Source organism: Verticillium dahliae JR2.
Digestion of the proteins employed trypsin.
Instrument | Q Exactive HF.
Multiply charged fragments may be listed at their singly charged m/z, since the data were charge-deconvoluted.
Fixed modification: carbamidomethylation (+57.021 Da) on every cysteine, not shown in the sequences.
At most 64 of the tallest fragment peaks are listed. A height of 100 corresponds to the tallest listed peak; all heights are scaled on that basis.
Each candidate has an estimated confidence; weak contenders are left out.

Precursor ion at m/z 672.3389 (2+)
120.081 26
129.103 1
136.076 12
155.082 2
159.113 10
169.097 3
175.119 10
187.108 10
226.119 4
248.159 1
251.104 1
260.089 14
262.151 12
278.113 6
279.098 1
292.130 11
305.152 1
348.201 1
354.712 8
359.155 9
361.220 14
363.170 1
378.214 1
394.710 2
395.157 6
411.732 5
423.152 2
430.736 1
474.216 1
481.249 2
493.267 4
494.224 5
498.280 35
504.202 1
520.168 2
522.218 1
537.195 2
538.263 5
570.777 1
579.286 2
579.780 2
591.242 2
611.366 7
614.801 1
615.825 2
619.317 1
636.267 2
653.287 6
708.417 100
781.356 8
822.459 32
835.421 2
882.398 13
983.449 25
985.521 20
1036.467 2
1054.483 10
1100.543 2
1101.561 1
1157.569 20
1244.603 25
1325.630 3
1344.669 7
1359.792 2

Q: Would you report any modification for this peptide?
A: None to report.

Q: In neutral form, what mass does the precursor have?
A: Result 1342.663 Da; calc: (m/z − 1.00728) × 2.

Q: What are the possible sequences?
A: {"VSGDYNPIHVSR": 0.99}

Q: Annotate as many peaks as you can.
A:
708.417 → y6
498.280 → y4
822.459 → y7
1244.603 → y11
983.449 → b9
985.521 → y8
1157.569 → y10
260.089 → int(SGD)
361.220 → y3
262.151 → y2
136.076 → imm Y
187.108 → b2
159.113 → a2
175.119 → y1
359.155 → b4
354.712 → y6(2+)
611.366 → y5
278.113 → int(YN)
494.224 → a5
411.732 → y7(2+)
226.119 → b3-18
493.267 → y8(2+)
169.097 → b2-18
1100.543 → y9
579.286 → y10(2+)
423.152 → int(SGDY)
481.249 → y4-17
636.267 → b6
348.201 → int(PIH)
504.202 → b5-18
570.777 → y10-17(2+)
522.218 → b5
279.098 → int(DY)
251.104 → int(DY-28)